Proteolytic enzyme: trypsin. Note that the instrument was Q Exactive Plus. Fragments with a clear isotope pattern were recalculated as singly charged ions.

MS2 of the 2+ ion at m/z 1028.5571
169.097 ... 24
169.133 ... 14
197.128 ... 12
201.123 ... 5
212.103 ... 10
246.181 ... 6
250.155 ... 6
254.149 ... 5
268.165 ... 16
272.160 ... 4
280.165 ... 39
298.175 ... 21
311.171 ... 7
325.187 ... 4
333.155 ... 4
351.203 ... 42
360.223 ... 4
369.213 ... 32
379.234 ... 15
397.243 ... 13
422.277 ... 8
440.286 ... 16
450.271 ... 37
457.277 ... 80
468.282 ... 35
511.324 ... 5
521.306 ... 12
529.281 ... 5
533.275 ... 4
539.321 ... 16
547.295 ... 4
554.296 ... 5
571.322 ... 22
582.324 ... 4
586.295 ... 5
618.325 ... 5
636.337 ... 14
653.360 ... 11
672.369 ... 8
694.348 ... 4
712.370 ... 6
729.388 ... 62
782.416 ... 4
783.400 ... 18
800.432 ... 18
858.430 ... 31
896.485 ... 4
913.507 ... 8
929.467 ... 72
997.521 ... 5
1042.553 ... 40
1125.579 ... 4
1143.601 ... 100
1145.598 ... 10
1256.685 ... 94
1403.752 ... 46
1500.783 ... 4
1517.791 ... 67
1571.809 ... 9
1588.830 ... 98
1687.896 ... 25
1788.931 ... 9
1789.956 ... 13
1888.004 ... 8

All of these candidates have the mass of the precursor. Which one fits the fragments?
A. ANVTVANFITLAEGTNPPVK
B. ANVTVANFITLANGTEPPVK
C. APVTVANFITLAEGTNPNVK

APVTVANFITLAEGTNPNVK, listed as C. Matched b and y fragment ions: 3 for A, 3 for B and 25 for C.

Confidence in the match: 0.99
Annotation:
mz,ion
1143.601,y11
1588.830,y15
1256.685,y12
457.277,y4
929.467,y9
1517.791,y14
729.388,y7
1403.752,y13
351.203,b4-H2O
1042.553,y10
280.165,int PVT-H2O
450.271,b5-H2O
468.282,b5
369.213,b4
858.430,y8
1687.896,y16
169.097,b2
571.322,y5
298.175,int PVT
800.432,b8
783.400,b8-NH3
268.165,b3
539.321,b6
440.286,a5
636.337,b7-NH3
169.133,int PV-CO
397.243,int PVTV
197.128,int PV
521.306,b6-H2O
653.360,b7
212.103,int NP
1788.931,y17
1571.809,y15-NH3
672.369,y6
1888.004,y18
913.507,b9
311.171,int PNV
712.370,y7-NH3
250.155,b3-H2O
246.181,y2
554.296,y5-NH3
201.123,int VT
511.324,a6
997.521,b10-NH3
254.149,int TVA-H2O
1125.579,y11-H2O
360.223,y3
1500.783,y14-NH3
582.324,int PVTVAN
896.485,b9-NH3
333.155,int ANF
272.160,int TVA
782.416,b8-H2O